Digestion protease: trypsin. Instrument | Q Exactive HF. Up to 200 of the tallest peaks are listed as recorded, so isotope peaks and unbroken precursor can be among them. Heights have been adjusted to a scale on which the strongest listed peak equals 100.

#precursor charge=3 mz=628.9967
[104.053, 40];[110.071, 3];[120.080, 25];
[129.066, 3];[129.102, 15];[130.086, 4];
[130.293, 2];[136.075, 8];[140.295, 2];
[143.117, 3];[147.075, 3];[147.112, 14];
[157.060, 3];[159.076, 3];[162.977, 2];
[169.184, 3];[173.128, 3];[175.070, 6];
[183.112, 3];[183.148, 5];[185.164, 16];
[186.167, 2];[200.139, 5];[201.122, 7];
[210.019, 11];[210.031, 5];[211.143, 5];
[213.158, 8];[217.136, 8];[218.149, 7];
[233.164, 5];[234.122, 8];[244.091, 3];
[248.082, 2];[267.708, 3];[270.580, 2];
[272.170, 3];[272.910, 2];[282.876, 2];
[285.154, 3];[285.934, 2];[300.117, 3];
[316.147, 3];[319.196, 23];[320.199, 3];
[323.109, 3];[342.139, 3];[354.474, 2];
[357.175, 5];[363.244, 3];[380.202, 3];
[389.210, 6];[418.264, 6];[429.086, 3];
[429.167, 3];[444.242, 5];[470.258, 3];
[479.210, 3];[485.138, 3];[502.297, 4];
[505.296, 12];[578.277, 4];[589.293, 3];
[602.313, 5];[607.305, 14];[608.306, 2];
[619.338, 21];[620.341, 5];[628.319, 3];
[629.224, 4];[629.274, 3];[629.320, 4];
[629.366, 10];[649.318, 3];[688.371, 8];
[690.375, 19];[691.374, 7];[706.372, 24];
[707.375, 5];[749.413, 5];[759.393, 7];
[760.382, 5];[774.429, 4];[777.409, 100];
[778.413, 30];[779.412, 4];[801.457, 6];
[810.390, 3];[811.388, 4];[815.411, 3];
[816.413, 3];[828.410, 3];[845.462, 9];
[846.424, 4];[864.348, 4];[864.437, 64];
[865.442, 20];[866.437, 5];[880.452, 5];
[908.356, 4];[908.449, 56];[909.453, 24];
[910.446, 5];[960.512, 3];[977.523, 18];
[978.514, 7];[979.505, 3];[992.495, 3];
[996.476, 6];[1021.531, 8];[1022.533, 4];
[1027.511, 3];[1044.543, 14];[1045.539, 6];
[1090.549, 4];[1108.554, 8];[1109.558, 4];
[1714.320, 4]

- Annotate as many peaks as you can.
  y1 +K (147.11) | y2 +A (218.15) | y3 +T (319.20) | y4 +V (418.26) | y5 +S (505.30) | y6 +N (619.34) | y7 +A (690.38) | y9 +SS (864.44) | y10 +L (977.52) | b4 (444.24) | b5 +Y (607.31) | b6 +V (706.37) | b7 +A (777.41) | b7++ (389.21) | b8 +M (908.45) | b9 +L (1021.53) | y1-H2O (129.10) | y1-NH3 (130.09) | y2-H2O (200.14) | y2-NH3 (201.12) | y6-NH3 (602.31) | y9-H2O (846.42) | b5-H2O (589.29) | b7-H2O (759.39) | b7-NH3 (760.38) | b7-H2O++ (380.20) | b10-H2O (1090.55) | a7 (749.41) | a8 (880.45) | SS-CO internal (147.08) | SS-H2O internal (157.06) | SA internal (159.08) | SS internal (175.07) | SDI internal (316.15) | SDIY internal (479.21) | imm. M (104.05) | imm. Y (136.08) | y3 13C (320.20) | b5 13C (608.31) | y6 13C (620.34) | y7 13C (691.37) | b6 13C (707.38) | b7 13C (778.41) | b7 13C2 (779.41) | y9 13C (865.44) | b8 13C (909.45) | b9 13C (1022.53)

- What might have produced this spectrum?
  1) KSDIYVAMLSSANSVTAK [99%]

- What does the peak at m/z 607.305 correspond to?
  At m/z 607.305 the ion is b5, which denotes the first 5 residues (KSDIY), charge 1+.

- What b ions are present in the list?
  b4, b5, b6, b7, b8 and b9.

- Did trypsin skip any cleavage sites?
  1: after K1.

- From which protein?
  Rab GDP dissociation inhibitor (LOC116301660, A0A6P8IIN4, Actinia tenebrosa), residues 329 to 346.